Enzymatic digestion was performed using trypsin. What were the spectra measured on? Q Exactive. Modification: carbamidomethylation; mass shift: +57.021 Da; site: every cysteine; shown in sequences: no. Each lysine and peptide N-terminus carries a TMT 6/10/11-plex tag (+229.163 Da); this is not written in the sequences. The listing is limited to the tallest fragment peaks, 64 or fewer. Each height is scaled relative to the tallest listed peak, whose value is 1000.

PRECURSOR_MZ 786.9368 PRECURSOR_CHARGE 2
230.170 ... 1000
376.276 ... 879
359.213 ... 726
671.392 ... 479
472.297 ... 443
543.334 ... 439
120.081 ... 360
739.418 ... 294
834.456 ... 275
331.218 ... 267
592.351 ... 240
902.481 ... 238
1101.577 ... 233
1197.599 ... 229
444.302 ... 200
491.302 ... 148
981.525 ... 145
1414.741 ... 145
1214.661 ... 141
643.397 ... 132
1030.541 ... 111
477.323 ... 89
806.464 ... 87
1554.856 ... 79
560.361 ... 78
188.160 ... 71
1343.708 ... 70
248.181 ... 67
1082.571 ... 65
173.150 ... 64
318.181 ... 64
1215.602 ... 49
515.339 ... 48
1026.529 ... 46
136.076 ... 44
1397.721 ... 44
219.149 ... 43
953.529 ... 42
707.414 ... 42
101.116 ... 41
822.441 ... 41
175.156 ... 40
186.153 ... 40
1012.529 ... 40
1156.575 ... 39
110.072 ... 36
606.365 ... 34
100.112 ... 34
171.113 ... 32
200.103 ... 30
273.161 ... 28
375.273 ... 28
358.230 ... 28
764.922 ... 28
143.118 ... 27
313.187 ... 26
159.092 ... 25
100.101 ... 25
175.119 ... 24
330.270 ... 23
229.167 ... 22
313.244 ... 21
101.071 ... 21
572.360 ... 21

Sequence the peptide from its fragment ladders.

A precursor at m/z 786.9368 with charge 2+ means a neutral mass of 1571.859 Da.

Beginning at water plus a proton (19.018), read the y ions from the C-terminus:
y1 376.276: +357.258 = K(+229.16)
y2 491.302: +115.026 = D
y3 592.351: +101.049 = T
y4 739.418: +147.067 = F
y5 902.481: +163.063 = Y
y6 1030.541: +128.060 = Q
y7 1101.577: +71.036 = A
y8 1214.661: +113.084 = L/I
How far from the last y ion to MH+? 358.21 = E with the terminal +229.16

Beginning at a proton (1.007), read the b ions from the N-terminus:
b1 359.213: +358.206 = E with the terminal +229.16
b2 472.297: +113.084 = L/I
b3 543.334: +71.037 = A
b4 671.392: +128.058 = Q
b5 834.456: +163.064 = Y
b6 981.525: +147.069 = F
b7 1082.571: +101.046 = T
b8 1197.599: +115.028 = D
From the last b ion up to MH+ less water: 357.26 = K(+229.16)

The matched sequence, EIAQYFTDK, has a theoretical mass of 1571.860 Da. The mass differences alone cannot distinguish L from I.

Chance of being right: 99%
Peak assignments:
101.071	Q immonium
120.081	F immonium
136.076	Y immonium
200.103	int AQ
230.170	tag ion
313.187	int IAQ
331.218	a1
359.213	b1
376.276	y1
444.302	a2
472.297	b2
491.302	y2
515.339	a3
543.334	b3
592.351	y3
643.397	a4
671.392	b4
739.418	y4
806.464	a5
834.456	b5
902.481	y5
953.529	a6
981.525	b6
1012.529	y6-H2O
1030.541	y6
1082.571	b7
1101.577	y7
1197.599	b8
1214.661	y8